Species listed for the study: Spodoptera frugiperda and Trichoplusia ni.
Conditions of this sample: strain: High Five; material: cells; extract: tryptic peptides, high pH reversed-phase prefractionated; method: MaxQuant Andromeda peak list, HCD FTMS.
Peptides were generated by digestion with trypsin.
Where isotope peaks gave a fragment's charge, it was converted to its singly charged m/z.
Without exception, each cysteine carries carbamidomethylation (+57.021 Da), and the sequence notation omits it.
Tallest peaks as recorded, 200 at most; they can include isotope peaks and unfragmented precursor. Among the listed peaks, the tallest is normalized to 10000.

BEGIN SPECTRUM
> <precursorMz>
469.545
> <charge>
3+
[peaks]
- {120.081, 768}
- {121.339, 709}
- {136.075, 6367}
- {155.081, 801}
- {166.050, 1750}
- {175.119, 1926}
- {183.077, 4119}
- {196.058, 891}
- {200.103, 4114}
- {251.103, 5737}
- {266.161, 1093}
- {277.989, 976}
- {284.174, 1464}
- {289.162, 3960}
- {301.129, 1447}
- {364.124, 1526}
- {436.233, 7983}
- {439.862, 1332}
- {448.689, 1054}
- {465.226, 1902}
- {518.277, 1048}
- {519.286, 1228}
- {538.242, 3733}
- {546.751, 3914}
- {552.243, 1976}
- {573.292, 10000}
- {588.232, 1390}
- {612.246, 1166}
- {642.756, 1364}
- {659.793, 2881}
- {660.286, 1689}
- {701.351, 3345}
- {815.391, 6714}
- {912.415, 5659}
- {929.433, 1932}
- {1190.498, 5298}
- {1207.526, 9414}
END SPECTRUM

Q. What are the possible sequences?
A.
#1 AQDYNNQHFNR: 99%

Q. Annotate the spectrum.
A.
y1 175.119
y2 289.162
y3 436.233
y4 573.292
y5 701.351
y6 815.391
y7 929.433
y7^2+ 465.226
y8^2+ 546.751
y9 1207.526
b2 200.103
y7-NH3 912.415
y8-NH3^2+ 538.242
y9-NH3 1190.498
y10-NH3^2+ 659.793
b2-NH3 183.077
imm. F 120.081
imm. Y 136.075

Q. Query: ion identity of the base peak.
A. You are looking at y4 at m/z 573.292, which corresponds to the last 4 residues (HFNR), charge 1+.

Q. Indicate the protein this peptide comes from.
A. YLP motif-containing protein 1 (LOC113495584, A0A7E5VPE4, Trichoplusia ni), residues 462 to 472.